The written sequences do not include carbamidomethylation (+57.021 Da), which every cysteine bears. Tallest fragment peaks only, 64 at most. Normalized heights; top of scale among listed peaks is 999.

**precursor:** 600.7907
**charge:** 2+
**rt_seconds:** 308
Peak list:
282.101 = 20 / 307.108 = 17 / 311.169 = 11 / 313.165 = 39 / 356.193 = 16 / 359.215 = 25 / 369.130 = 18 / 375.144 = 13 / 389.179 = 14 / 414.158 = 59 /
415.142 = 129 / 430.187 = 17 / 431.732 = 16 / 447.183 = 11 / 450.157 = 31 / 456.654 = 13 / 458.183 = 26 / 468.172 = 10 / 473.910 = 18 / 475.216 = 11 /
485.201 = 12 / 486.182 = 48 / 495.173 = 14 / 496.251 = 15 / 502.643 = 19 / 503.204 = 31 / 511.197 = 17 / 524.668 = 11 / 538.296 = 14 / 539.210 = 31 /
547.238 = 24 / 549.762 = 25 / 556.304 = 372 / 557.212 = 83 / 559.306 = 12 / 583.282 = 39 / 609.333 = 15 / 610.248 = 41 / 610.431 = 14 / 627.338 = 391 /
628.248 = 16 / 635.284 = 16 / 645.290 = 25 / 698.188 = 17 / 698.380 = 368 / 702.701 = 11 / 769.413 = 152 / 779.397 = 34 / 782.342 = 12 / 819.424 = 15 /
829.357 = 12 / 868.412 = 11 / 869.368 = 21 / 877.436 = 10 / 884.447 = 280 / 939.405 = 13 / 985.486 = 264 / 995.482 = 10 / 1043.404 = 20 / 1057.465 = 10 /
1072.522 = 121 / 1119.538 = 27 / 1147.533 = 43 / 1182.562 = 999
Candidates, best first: {"QSTDAAAPTNPK": 0.99}
Formula: C49H81N15O20; Precursor error: -9.5 ppm; Bond coverage: 7 of 11; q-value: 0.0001; Source protein: Mitochondrial ribosomal protein L12 (PDIGIT_LOCUS10741, A0A9W4UJ86); Residues: 39-50; Order taken from the database: P8-K12
Annotation: AAAP internal (311.17), b4-H2O (414.16), b4-NH3 (415.14), b5-H2O (485.20), b5-NH3 (486.18), b5 (503.20), y5-H2O (538.30), y5 (556.30), b6-NH3 (557.21), y6-H2O (609.33), y6 (627.34), b7-NH3 (628.25), b7 (645.29), y7 (698.38), y8 (769.41), y9 (884.45), b10-H2O (939.41), y10 (985.49), y11 (1072.52)

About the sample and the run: Sample: Periconia digitata. Sample conditions: strain: Y3 (CNCM I-4278); material: mycelium. Peptides were generated by digestion with trypsin. For these measurements the instrument was timsTOF Pro.